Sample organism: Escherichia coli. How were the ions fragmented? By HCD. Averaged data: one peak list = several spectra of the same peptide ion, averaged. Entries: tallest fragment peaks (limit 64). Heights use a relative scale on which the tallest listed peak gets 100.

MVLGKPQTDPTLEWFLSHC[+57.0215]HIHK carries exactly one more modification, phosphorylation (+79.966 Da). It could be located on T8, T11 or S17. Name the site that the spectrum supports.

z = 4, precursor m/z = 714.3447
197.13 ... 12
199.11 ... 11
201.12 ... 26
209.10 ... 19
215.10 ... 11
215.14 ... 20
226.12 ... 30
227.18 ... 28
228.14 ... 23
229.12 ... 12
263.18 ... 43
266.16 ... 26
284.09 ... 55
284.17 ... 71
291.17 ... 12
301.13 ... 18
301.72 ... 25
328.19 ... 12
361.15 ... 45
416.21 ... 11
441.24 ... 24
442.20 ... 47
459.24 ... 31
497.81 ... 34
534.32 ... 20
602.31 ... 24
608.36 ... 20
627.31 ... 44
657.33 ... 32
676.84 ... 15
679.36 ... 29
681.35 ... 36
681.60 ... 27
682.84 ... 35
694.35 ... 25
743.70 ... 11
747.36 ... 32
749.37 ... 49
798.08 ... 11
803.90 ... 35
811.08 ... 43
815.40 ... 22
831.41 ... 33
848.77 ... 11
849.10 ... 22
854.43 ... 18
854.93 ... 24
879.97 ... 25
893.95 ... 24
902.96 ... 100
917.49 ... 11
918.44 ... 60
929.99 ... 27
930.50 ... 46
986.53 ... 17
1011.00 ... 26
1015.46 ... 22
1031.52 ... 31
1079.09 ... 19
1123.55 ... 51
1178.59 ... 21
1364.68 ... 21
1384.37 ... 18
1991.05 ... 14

ion(s): y14+++ at 602.31, y13++ at 854.43 and y14++ at 902.96 | fits: T8 | does not fit: T11. Checked against y12++ at 803.90, y14++ at 902.96 and y7 at 918.44: T8 fits, no fit for S17. The position is T8, as in MVLGKPQT[+79.9663]DPTLEWFLSHC[+57.0215]HIHK.

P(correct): 95%
Assigned peaks: 284.17 y2, 534.32 y4, 694.35 y5, 831.41 y6, 416.21 y6++, 918.44 y7, 1031.52 y8, 1178.59 y9, 1364.68 y10, 682.84 y10++, 747.36 y11++, 803.90 y12++, 854.43 y13++, 902.96 y14++, 602.31 y14+++, 266.16 y2-H2O, 893.95 y14-H2O++, 608.36 b6-H2O, 441.24 internal PTLE, 627.31 internal PTLEW, 854.93 y13++ M+1